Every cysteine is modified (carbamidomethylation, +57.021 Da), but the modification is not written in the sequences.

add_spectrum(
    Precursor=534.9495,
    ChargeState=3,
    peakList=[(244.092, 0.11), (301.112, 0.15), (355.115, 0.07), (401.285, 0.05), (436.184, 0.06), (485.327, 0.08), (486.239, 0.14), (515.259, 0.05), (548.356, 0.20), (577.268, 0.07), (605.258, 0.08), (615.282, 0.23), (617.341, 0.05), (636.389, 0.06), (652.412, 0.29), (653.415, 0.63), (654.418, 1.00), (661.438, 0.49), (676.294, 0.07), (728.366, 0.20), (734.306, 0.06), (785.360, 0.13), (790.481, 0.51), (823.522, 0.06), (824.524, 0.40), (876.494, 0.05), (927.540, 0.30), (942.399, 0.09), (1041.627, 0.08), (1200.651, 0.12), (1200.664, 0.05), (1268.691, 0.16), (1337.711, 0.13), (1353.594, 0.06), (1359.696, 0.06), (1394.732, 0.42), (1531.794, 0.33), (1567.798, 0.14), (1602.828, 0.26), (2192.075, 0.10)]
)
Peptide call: AHGHCLHEIFLLR
Reliability: 0.99
Elemental formula: C72H111N23O17S; Theoretical neutral mass: 1601.8249 Da; Mass error: +1.1 ppm; Intensity explained: 40%; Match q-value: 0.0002; Protein match: Alkyldihydroxyacetonephosphate synthase, peroxisomal (Agps, Q8C0I1); Position in protein: 173-185; Taxon: Mus musculus; Residues whose order the peaks leave open: C5-L6, L11-R13
Peak assignments:
- y3, 401.285
- y4, 548.356
- y5, 661.438
- y6, 790.481
- y7, 927.540
- y9, 1200.651
- y10, 1337.711
- y11, 1394.732
- y12, 1531.794
- b6, 676.294
- b8, 942.399
- precursor, 1602.828
- internal GHC, 355.115

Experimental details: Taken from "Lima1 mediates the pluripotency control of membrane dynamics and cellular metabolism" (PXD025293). The material is from Mus musculus. The sample: treatment: proximity-dependent biotinylation of Lima1 interactors; extract: anti-biotin antibody enrichment of biotinylated peptides. The digesting enzyme was trypsin. Spectra were acquired on timsTOF Pro. Fragment peaks have been charge-reduced to 1+ wherever their charge could be determined.